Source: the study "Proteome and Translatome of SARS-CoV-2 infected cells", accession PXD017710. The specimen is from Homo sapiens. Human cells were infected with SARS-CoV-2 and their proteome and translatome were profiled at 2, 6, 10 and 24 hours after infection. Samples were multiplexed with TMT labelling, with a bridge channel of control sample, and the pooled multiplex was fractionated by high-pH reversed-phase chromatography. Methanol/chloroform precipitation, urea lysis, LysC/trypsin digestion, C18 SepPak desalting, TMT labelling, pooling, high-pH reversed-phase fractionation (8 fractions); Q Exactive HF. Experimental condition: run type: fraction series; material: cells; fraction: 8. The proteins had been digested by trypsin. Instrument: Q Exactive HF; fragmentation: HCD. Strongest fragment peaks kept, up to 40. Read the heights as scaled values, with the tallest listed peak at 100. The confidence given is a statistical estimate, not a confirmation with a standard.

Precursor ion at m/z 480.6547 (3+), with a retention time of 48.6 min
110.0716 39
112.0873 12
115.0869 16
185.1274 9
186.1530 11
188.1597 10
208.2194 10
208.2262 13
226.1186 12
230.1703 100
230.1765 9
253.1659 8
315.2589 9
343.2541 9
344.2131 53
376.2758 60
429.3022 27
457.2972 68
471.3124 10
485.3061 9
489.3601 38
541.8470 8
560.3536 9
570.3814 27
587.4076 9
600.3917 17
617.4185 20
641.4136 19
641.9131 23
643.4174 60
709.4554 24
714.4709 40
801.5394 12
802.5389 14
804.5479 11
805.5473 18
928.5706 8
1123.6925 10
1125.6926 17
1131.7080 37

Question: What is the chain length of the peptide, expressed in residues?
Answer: Residue count: 8.

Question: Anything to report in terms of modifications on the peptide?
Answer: Yes. Modification entry: a TMT 6/10/11-plex tag on the N-terminus and a TMT 6/10/11-plex tag on K8.

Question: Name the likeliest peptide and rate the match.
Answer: (tmt)-NIIRPQLK(tmt) (0.99)

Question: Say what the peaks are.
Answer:
- imm(R-NH3), 112.0873
- PQ internal, 226.1186
- whole tag, 230.1703
- b1, 344.2131
- y1, 376.2758
- a2, 429.3022
- b2, 457.2972
- y2, 489.3601
- b3, 570.3814
- y3-NH3, 600.3917
- y3, 617.4185
- b4-NH3, 709.4554
- y4, 714.4709

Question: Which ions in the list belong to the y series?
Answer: y1, y2, y3 and y4.

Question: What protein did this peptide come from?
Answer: Exosome complex component 10 (EXOSC10, Q01780), residues 179 to 186.

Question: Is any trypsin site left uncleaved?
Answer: No, none.

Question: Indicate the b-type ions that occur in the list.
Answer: b1, b2 and b3.